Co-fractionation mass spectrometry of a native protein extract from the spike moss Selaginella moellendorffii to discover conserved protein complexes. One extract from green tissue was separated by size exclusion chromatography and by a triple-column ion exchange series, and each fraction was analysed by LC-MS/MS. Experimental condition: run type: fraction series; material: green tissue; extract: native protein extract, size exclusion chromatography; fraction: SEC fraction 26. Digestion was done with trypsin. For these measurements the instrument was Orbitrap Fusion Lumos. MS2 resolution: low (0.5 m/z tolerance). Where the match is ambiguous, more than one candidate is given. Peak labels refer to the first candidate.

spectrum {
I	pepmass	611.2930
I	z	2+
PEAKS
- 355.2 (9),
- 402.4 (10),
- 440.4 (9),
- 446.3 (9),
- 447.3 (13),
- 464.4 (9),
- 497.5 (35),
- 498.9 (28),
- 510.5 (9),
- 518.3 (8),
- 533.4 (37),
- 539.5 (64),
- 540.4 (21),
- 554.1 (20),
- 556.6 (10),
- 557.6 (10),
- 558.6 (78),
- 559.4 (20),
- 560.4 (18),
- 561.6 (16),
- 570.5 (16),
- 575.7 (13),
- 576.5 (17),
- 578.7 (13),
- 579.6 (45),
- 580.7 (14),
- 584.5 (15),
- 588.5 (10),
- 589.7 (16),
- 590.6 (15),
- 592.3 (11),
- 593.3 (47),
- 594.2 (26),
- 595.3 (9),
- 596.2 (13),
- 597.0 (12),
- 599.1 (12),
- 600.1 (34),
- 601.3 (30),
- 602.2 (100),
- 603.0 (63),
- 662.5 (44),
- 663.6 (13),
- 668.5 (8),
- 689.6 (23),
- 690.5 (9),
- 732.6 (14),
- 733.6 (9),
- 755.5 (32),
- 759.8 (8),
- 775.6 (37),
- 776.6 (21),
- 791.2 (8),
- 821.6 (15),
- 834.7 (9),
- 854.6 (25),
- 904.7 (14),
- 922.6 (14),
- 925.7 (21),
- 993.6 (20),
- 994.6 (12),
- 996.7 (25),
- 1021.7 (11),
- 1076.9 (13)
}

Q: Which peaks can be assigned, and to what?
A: {"446.3": "y4", "447.3": "b4", "497.5": "y9++", "533.4": "y5", "602.2": "prec-H2O++", "662.5": "y6", "663.6": "y6 M+1", "775.6": "y7", "922.6": "y8", "993.6": "y9", "994.6": "y9 M+1"}

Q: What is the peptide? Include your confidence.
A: LDAM[Oxidation]LESQGNK (confidence 99%)